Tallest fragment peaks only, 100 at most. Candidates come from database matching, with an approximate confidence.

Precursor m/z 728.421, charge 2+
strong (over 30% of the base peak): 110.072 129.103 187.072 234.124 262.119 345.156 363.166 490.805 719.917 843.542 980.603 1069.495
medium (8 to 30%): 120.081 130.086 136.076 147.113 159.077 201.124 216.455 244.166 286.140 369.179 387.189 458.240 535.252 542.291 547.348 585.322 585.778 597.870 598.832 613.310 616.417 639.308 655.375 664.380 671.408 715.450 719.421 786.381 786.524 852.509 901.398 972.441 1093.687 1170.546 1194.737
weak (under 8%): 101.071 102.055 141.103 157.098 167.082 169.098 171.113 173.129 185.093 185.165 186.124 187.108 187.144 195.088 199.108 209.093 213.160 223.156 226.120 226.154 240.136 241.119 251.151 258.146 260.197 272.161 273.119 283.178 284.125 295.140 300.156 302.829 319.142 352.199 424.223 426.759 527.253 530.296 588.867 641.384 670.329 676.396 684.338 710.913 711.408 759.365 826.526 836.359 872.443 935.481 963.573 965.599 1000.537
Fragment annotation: immonium H (110.072); immonium F (120.081); y1-H2O (129.103); y1-NH3 (130.086); y1 (147.113); GL internal (171.113); LS-CO internal (173.129); HG internal (195.088); LS internal (201.124); IH-CO internal (223.156); a2 (234.124); GLS-H2O internal (240.136); IH internal (251.151); GLS internal (258.146); y2 (260.197); b2 (262.119); b3-H2O (345.156); TIH internal (352.199); b3 (363.166); b4-H2O (458.240); y9(2+) (490.805); b10(2+) (542.291); y10(2+) (547.348); y11-H2O(2+) (588.867); y11(2+) (597.870); b11(2+) (598.832); b5 (613.310); y5 (616.417); b12(2+) (655.375); b6 (670.329); y12(2+) (671.408); precursor-H2O(2+) (719.421); precursor-NH3(2+) (719.917); y7 (786.524); y8-NH3 (826.526); y8 (843.542); y9-NH3 (963.573); y9 (980.603); y10 (1093.687); y11 (1194.737)
First choice: NFTIHGGLSRILK
Confidence: high
Mods: none | Monoisotopic mass: 1454.8358 Da | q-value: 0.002 | Specificity: one end was not made by the enzyme

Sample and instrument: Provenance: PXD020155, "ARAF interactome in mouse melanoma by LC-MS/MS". The sample was taken from Mus musculus. Conditions of this sample: strain: NRAS-mutated mouse melanoma cells; material: cultured melanoma cells; medium: HAM F-12 with 10% fetal bovine serum; extract: anti-ARAF immunoprecipitation, on-bead tryptic digest. Enzymatic digestion was performed using trypsin. Setup: Q Exactive HF-X, HCD.